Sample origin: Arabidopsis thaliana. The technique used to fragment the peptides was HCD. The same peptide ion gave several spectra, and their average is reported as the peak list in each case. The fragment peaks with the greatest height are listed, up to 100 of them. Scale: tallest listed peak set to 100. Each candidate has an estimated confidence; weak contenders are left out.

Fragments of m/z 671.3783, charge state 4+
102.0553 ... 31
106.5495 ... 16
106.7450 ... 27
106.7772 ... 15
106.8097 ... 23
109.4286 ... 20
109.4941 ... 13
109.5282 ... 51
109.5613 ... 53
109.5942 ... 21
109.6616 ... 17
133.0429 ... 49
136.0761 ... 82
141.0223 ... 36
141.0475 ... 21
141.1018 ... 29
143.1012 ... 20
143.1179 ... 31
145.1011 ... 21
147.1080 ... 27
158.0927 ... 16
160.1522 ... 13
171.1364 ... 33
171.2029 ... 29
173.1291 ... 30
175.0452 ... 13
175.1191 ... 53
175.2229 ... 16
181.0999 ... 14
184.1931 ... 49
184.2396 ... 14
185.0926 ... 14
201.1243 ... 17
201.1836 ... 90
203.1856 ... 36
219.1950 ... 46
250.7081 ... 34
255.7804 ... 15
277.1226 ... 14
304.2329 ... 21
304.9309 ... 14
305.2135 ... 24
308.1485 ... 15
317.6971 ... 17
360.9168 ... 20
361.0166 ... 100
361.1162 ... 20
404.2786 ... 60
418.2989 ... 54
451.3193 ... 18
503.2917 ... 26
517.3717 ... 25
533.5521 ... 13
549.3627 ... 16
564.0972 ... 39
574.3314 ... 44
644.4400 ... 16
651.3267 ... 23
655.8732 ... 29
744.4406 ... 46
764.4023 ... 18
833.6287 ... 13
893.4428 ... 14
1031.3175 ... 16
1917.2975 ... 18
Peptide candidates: {"(itraq8)-IEIPANRPDLLC(cam)LEGLAQSLR": "90%"}
Modified residues: an iTRAQ 8-plex tag on the N-terminus and carbamidomethylation on C12
Chemical formula: C110[13C]7H200N33[15N]O35S
Theoretical neutral mass: 2681.4841 Da
Matched intensity: 20%
Species: Arabidopsis thaliana
Stretches of unproven order: E2-D9, L10-E14, G15-L16, Q18-L20
Peaks accounted for: 102.0553 imm E | 133.0429 imm C(cam) | 158.0927 y1-NH3 | 175.1191 y1 | 305.2135 intact tag | 418.2989 b1 | 503.2917 y4 | 574.3314 y5 | 655.8732 b9++ | 744.4406 y7